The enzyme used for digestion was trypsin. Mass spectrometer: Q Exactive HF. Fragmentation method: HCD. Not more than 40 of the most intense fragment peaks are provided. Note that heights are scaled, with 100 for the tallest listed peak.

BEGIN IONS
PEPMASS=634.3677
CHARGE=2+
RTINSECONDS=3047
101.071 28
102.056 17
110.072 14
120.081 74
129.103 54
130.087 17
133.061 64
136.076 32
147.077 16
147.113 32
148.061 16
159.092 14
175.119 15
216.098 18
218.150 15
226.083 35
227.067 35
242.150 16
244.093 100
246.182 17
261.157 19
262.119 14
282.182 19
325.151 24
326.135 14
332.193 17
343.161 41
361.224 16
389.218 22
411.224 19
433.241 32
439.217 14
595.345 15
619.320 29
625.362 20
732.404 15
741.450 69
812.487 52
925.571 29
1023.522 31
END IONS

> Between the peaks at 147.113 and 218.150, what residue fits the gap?
The two peaks differ by 71.037; this matches alanine (A), residue mass 71.037.

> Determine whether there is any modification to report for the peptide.
No, none to report.

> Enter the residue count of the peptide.
Length: 12 residues.

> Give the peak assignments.
147.113: y1
218.150: y2
741.450: y7
812.487: y8
925.571: y9
244.093: b2
343.161: b3
129.103: y1-H2O
130.087: y1-NH3
226.083: b2-H2O
227.067: b2-NH3
325.151: b3-H2O
326.135: b3-NH3
439.217: b4-NH3
101.071: a1
216.098: a2
625.362: parent-H2O(2+)
282.182: internal IAP
595.345: internal PLAIEA
102.056: immonium E

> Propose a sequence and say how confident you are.
1. QDVIAPLAIEAK, probability 99%

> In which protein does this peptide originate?
Vinculin (LOC116293823, A0A6P8HPZ5, Actinia tenebrosa), residues 681 to 692.

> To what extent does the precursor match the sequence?
The deviation from the calculated m/z of 634.3665 is +2.0 ppm.

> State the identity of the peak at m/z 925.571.
The signal at m/z 925.571 is annotated y9: the last 9 residues (IAPLAIEAK), charge 1+.

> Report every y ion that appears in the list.
y1, y2, y7, y8 and y9.